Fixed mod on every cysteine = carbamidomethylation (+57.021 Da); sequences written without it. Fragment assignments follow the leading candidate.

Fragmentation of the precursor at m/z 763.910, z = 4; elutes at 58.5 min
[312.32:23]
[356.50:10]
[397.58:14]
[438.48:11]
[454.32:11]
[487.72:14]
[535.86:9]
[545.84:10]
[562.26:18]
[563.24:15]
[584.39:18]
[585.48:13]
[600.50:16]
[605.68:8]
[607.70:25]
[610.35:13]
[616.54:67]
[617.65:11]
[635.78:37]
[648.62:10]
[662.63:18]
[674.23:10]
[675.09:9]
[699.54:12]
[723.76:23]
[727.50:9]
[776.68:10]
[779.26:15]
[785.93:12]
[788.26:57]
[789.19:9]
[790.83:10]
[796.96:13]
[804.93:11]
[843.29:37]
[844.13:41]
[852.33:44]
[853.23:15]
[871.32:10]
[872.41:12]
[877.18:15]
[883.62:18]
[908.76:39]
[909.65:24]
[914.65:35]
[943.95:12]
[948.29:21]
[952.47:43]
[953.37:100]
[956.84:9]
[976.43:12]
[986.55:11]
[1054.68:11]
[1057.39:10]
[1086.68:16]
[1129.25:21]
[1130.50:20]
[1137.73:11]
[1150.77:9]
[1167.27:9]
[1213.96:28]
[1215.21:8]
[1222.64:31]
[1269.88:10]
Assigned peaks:
y5 584.39
y10²⁺ 616.54
y11²⁺ 674.23
y13²⁺ 788.26
y14²⁺ 852.33
y15²⁺ 908.76
y16²⁺ 952.47
y18²⁺ 1057.39
y20²⁺ 1129.25
y23³⁺ 877.18
y24³⁺ 914.65
b3 312.32
b6 610.35
b8 883.62
b11 1150.77
b18²⁺ 976.43
y14-H2O²⁺ 843.29
Interpretation: PVDLGKWSGPLSLQEVDERPQHPLQVK
Assignment confidence: firm
Elemental formula: C137H218N38O41
Calculated mass: 3051.6142 Da
Explained intensity: 38%
From protein: Phosphatidylethanolamine-binding protein 1 (PEBP1, A0A8D1IYQ4)
Location: 2-28
Taxon: Sus scrofa
Observed mass: 3051.611 Da

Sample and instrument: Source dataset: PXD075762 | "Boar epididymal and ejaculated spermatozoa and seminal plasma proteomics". Sample source (organism): Sus scrofa domesticus. The protease here was trypsin. Measured on LTQ Orbitrap Velos (CID). Fragment m/z values are accurate only to about 0.5.